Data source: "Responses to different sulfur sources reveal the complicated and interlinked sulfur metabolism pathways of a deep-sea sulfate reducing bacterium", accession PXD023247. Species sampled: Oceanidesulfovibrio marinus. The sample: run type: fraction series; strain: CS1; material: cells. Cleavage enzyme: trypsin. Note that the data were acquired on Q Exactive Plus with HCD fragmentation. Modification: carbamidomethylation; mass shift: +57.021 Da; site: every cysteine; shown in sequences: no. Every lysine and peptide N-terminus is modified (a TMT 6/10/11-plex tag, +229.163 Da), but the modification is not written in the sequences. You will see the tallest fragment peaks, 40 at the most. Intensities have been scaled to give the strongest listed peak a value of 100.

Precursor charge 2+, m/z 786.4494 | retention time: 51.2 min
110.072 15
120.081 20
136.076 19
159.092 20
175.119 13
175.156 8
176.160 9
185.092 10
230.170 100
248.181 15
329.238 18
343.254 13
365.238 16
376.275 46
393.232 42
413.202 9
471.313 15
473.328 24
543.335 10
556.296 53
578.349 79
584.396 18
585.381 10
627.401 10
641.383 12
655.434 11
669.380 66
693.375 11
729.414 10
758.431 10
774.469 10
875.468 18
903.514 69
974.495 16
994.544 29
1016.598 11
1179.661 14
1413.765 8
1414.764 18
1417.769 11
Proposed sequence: YYLPLDW[Oxidation]K, probability 90%
Calculated monoisotopic mass: 1570.8801 Da | Precursor mass error: +2.6 ppm | Explained intensity: 64% | Backbone bonds with an ion: 6 of 7 | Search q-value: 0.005 | Protein match: Amino acid ABC transporter substrate-binding protein (DQK91_12575, A0A6P1ZHA6) | Protein positions: 260-267 | Observed mass: 1570.884 Da | Order not shown by the fragments: P4-L5
Peak identities: 230.170: tag ion | 578.349: y_2 | 903.514: y_5 | 669.380: b_3 | 556.296: b_2 | 376.275: y_1 | 393.232: b_1 | 994.544: b_6 | 159.092: imm(W) | 136.076: imm(Y) | 365.238: a_1 | 1179.661: y_7 | 641.383: a_3 | 693.375: y_3 | 1016.598: y_6